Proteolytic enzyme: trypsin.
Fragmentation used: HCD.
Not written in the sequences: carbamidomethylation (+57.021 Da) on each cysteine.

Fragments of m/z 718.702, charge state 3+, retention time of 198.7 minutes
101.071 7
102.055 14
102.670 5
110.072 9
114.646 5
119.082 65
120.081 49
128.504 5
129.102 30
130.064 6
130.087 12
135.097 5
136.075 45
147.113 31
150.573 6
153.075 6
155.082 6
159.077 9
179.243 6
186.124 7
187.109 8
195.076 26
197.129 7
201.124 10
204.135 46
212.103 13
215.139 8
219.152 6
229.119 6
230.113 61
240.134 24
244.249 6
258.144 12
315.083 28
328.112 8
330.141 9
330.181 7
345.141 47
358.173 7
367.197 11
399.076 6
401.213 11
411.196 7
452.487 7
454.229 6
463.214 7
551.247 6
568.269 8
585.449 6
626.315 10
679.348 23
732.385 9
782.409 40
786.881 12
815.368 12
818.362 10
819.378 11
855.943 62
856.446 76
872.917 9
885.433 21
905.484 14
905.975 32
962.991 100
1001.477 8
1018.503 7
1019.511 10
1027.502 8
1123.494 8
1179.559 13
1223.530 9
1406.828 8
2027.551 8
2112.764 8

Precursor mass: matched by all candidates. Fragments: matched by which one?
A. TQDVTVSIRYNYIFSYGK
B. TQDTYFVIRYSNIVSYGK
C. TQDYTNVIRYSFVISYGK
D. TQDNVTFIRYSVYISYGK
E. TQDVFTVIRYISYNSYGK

Candidate E.

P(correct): 0.99
Assigned peaks:
y(1) +K: 147.11
y(2) +G: 204.14
y(3) +Y: 367.20
y(4) +S: 454.23
y(5) +N: 568.27
y(7) +SY: 818.36
y(13)(2+): 782.41
y(14)(2+) +F: 855.94
y(15)(2+) +V: 905.48
y(16)(2+) +D: 962.99
b(2) +TQ: 230.11
b(3) +D: 345.14
y(1)-18: 129.10
y(1)-17: 130.09
y(2)-18: 186.12
y(2)-17: 187.11
y(5)-17: 551.25
y(17)-17(2+): 1018.50
b(2)-18: 212.10
b(3)-17: 328.11
b(15)-18(2+): 885.43
internal-TV: 201.12
imm Q: 101.07
imm F: 120.08
imm Y: 136.08
y(14)(2+)+i: 856.45